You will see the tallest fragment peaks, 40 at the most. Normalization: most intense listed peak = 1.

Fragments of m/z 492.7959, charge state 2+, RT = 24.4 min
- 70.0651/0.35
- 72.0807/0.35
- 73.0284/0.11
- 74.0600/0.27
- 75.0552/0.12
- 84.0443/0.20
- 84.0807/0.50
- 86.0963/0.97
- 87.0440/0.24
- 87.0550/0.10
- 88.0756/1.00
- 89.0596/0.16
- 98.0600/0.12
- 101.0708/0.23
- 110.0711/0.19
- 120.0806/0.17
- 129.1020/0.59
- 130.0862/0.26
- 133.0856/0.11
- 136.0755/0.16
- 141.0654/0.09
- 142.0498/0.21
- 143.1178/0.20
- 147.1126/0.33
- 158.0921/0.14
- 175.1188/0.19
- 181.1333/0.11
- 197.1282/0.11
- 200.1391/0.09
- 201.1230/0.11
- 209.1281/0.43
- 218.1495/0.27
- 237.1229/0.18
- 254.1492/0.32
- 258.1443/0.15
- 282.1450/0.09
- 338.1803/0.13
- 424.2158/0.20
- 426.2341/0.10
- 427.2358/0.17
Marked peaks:
y1 +K 147.1126
y2 +A 218.1495
b3 +[Carbamidomethyl]-QLQ 427.2358
y1-H2O 129.1020
y1-NH3 130.0862
y2-H2O 200.1391
y2-NH3 201.1230
b2-NH3 282.1450
a1 158.0921
Imm-V 72.0807
Imm-Q-NH3 84.0443
Imm-K-NH3 84.0807
Imm-L/I 86.0963
Imm-Q 101.0708
Best candidate: [Carbamidomethyl]-QLQQVIAK, probability 30%

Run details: Digested with trypsin. The spectra were recorded with HCD fragmentation.